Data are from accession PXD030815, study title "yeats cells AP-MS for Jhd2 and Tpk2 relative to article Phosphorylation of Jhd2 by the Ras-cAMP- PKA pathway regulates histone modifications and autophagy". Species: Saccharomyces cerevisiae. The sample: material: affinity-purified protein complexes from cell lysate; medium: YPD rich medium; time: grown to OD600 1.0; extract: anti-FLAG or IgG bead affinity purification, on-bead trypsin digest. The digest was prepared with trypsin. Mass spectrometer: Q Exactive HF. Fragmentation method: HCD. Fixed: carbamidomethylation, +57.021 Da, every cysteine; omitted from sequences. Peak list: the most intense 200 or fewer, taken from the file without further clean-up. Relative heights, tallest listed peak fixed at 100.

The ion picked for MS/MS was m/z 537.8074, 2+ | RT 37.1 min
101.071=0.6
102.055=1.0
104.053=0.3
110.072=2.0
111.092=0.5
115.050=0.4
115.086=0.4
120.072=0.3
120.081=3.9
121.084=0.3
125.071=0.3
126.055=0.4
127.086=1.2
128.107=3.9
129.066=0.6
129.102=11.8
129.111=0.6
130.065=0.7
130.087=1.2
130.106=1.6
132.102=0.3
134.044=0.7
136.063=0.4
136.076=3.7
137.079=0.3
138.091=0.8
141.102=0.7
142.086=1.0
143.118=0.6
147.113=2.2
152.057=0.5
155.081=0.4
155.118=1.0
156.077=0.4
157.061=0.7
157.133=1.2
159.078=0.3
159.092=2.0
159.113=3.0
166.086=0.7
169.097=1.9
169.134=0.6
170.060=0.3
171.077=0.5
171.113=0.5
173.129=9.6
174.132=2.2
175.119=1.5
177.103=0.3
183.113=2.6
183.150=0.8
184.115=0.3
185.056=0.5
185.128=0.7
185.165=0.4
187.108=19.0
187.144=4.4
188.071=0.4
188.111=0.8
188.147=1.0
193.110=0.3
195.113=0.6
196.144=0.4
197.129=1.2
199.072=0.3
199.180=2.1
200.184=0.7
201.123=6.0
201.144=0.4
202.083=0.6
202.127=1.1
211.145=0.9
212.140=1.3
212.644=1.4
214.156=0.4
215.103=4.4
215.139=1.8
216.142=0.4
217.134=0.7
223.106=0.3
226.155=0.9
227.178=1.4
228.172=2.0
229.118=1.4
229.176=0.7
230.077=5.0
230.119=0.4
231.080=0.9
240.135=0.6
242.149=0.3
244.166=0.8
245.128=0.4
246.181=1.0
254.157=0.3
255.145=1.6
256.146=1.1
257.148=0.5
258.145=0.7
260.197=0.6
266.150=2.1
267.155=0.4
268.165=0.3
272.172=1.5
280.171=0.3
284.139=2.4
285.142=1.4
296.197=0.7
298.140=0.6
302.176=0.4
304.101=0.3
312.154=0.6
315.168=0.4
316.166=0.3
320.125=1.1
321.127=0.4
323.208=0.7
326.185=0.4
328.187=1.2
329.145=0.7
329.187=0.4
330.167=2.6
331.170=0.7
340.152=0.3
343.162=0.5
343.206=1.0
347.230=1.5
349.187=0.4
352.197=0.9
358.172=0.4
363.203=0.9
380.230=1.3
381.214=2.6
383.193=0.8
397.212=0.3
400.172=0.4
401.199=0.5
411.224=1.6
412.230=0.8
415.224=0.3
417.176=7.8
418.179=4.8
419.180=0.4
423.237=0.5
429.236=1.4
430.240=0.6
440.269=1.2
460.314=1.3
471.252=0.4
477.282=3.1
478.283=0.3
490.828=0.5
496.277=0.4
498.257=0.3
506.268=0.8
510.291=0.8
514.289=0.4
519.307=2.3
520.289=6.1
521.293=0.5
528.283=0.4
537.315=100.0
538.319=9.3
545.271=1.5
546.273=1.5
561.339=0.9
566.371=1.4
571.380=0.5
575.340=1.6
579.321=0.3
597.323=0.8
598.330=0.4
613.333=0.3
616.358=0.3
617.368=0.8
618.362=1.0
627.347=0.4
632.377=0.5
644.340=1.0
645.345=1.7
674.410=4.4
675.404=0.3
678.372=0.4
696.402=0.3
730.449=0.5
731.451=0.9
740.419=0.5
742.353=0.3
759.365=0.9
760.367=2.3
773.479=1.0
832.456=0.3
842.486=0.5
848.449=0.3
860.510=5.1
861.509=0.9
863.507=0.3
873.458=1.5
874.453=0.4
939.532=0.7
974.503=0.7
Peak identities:
147.113 → y1
246.181 → y2
347.230 → y3
460.314 → y4
575.340 → y5
674.410 → y6
773.479 → y7
860.510 → y8
215.103 → b2
129.102 → y1-H2O
130.087 → y1-NH3
228.172 → y2-H2O
383.193 → b4-H2O
187.108 → a2
312.154 → int DLT-H2O
328.187 → int VDL
330.167 → int DLT
429.236 → int VDLT
188.111 → a2 M+1
229.176 → y2-H2O M+1
329.187 → int VDL M+1
331.170 → int DLT M+1
430.240 → int VDLT M+1
861.509 → y8 M+1
Plausible peptides:
1. DVSVVDLTVK, very strong, 99%
Precursor error: +3.2 ppm; Backbone bonds with an ion: 8 of 9; Observed mass: 1073.600 Da; Specificity: one end was not made by the enzyme